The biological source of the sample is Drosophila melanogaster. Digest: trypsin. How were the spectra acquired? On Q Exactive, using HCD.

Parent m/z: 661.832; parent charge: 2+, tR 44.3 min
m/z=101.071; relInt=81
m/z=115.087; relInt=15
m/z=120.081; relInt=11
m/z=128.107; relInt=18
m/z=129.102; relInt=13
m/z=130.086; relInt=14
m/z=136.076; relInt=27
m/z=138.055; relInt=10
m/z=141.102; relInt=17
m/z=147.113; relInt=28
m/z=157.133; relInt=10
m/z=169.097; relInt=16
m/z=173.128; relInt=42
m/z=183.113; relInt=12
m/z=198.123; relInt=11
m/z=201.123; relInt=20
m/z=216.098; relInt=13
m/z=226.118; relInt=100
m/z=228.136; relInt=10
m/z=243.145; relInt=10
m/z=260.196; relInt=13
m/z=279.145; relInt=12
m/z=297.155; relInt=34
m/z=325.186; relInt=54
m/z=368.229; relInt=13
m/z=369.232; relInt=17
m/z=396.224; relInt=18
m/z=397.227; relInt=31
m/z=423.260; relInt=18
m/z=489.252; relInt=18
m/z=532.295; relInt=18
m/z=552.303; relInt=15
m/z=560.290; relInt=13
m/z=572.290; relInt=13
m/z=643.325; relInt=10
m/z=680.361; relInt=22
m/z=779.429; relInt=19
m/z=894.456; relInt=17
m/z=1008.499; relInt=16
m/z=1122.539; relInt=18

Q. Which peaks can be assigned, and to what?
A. imm(Q) 101.071, y1-H2O 129.102, y1-NH3 130.086, imm(Y) 136.076, y1 147.113, a2 173.128, b2-H2O 183.113, b2 201.123, y2 260.196, b3-H2O 297.155, y3 423.260, y4 552.303, y5 680.361, y6 779.429, y7 894.456, y8 1008.499, y9 1122.539

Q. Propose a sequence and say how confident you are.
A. VTNNDVQEYIK - 99%

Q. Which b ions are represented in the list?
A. b2.

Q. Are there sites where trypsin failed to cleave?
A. There are none.

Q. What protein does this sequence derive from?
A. Serrate RNA effector molecule homolog (Ars2, Q9V9K7), residues 753 to 763 (other genes whose proteins hold it: 1).